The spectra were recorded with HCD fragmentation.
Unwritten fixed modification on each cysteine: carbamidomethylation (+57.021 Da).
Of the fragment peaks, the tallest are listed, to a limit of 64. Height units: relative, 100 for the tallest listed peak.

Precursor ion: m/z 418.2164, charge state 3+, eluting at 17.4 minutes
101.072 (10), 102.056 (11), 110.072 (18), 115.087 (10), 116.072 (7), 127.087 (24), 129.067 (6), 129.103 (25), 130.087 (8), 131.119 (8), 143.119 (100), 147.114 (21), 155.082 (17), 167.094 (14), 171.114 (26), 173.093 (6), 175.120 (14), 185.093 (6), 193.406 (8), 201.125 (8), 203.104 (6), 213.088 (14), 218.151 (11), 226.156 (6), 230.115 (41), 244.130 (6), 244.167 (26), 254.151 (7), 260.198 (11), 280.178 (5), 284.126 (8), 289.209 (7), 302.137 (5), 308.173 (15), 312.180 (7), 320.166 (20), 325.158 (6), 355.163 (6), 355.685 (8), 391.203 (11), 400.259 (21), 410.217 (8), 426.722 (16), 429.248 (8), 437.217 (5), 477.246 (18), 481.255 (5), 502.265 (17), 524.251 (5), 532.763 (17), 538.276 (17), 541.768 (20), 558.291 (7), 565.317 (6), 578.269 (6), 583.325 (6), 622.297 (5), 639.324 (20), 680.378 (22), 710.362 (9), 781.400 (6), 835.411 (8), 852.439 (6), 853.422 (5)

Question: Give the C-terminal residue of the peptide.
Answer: Asparagine [N].

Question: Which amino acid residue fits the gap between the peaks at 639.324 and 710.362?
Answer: Here the gap is 71.038, a match for alanine (A) with its residue mass of 71.037.

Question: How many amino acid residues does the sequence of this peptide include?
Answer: 13 residues.

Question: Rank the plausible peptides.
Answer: AVETAAAHGSKPN
Confidence: 99%

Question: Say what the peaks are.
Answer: 230.115 y2, 502.265 y5, 639.324 y6, 320.166 y6 2+, 710.362 y7, 355.685 y7 2+, 781.400 y8, 391.203 y8 2+, 852.439 y9, 426.722 y9 2+, 477.246 y10 2+, 541.768 y11 2+, 171.114 b2, 213.088 y2-NH3, 622.297 y6-NH3, 835.411 y9-NH3, 532.763 y11-H2O 2+, 143.119 a2, 155.082 int(TA-H2O), 173.093 int(TA), 226.156 int(KP), 244.130 int(TAA), 284.126 int(ETA-H2O), 302.137 int(ETA), 410.217 int(HGSK), 102.056 imm. E, 110.072 imm. H

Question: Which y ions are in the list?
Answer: y2, y5, y6, y7, y8, y9, y10 and y11.

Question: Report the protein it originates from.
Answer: Protein-glutamine gamma-glutamyltransferase K (TGM1, P22735), residues 556 to 568.